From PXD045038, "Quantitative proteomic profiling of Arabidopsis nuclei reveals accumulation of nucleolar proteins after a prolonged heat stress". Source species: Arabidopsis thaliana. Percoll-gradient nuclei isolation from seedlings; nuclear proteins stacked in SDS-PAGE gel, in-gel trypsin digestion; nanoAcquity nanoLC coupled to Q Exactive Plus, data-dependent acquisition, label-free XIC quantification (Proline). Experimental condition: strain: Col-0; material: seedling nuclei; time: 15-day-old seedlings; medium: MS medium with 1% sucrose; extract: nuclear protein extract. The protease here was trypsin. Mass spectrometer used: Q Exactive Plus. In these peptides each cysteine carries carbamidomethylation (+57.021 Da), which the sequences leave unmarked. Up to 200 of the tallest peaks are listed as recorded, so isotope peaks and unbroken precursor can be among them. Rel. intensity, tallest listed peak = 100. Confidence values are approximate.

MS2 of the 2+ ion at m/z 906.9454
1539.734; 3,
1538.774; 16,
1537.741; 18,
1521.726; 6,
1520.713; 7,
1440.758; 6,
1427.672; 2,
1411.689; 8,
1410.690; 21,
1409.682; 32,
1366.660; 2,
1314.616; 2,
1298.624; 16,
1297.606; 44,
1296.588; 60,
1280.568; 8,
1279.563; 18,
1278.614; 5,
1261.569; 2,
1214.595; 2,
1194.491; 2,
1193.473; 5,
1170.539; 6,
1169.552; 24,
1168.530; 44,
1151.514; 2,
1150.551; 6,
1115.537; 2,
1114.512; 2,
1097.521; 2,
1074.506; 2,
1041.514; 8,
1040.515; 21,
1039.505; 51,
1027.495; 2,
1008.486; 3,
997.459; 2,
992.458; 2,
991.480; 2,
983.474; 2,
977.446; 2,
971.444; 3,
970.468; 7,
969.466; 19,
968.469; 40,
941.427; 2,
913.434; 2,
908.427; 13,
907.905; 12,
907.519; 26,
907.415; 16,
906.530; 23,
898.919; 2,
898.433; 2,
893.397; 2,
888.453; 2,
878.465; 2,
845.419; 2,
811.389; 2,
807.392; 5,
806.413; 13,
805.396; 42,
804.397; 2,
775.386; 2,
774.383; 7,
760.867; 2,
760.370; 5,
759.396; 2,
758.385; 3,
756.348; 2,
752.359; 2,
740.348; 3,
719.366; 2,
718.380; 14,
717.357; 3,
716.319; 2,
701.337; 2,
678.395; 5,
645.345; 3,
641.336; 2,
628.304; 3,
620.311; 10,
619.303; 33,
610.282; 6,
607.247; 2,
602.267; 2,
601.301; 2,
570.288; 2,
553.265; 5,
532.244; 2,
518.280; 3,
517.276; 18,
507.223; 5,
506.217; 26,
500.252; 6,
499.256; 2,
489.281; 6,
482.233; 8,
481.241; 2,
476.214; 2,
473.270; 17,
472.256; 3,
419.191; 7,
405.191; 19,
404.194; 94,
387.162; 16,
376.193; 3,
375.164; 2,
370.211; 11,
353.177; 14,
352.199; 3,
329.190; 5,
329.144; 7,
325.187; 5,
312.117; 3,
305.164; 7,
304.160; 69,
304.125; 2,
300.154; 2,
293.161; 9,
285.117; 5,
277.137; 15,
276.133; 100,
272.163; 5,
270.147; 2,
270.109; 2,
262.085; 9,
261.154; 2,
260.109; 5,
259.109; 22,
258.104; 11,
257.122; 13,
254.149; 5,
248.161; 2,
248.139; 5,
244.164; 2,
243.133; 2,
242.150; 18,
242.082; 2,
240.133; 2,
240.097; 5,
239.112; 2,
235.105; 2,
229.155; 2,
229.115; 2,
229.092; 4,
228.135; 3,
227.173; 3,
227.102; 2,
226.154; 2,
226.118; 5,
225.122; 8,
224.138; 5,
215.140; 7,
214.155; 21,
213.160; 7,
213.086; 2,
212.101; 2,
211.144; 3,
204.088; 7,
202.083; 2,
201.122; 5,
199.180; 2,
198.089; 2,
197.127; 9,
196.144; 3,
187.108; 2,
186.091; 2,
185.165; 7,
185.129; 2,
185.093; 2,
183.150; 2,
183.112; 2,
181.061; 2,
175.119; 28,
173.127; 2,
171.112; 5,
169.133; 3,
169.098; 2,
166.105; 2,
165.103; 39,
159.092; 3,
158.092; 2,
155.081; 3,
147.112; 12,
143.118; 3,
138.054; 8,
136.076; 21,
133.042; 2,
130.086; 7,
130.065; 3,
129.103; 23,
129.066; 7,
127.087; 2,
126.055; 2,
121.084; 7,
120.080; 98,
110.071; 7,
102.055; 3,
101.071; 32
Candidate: FQQIQEAYSVLSDER
Confidence: 0.99
Could also be: none
Modified residues: none
Chemical formula: C79H121N21O28
Mass error: +4.0 ppm
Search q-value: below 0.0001
Precursor neutral mass: 1811.876 Da
Residues the ladder does not order: F1-Q2
Assigned peaks: b2+ = 276.133; imm F = 120.080; b3+ = 404.194; y2+ = 304.160; y11+ = 1296.588; y9+ = 1039.505; y10+ = 1168.530; y7+ = 805.396; y8+ = 968.469; y5+ = 619.303; imm Q = 101.071; y12+ = 1409.682; y1+ = 175.119; y4+ = 506.217; b2-NH3+ = 259.109; imm Y = 136.076; int(QI-CO) = 214.155; y9+ M+1 = 1040.515; y12+ M+1 = 1410.690; y8+ M+1 = 969.466; int(QI) = 242.150; y13+ = 1537.741; b4+ = 517.276; y11-NH3+ = 1279.563; b3-NH3+ = 387.162; b2+ M+1 = 277.137; y6+ = 718.380; int(QQ) = 257.122; int(QQI) = 370.211; y5+ M+1 = 620.311; y9+ M+2 = 1041.514; y12+ M+2 = 1411.689; y11-NH3+ M+1 = 1280.568; int(VL-CO) = 185.165; imm F M+1 = 121.084; y2+ M+1 = 305.164; y3+ = 419.191; y13-NH3+ = 1520.713; int(VL) = 213.160; b6+ = 774.383; int(QEA) = 329.144; y8+ M+2 = 970.468; a4+ = 489.281; b4-NH3+ = 500.252; y13-NH3+ M+1 = 1521.726; y10-H2O+ = 1150.551; int(LS) = 201.122; y13-H2O++ = 760.370; a2+ = 248.139; y4+ M+1 = 507.223; y11-H2O+ = 1278.614; b4+ M+1 = 518.280; a3+ = 376.193; b8+ = 1008.486; imm E = 102.055; b5-NH3+ = 628.304; b5+ = 645.345; b4-H2O+ = 499.256; y1-NH3+ = 158.092; y10-NH3+ = 1151.514; int(SV) = 187.108; y6-NH3+ = 701.337; y5-H2O+ = 601.301; int(AY) = 235.105; b6+ M+1 = 775.386; int(LS-H2O) = 183.112; int(LS-CO) = 173.127; y5-NH3+ = 602.267; int(SV-H2O) = 169.098; precursor-NH3++ = 898.433; b7+ = 845.419; y13-H2O++ M+1 = 760.867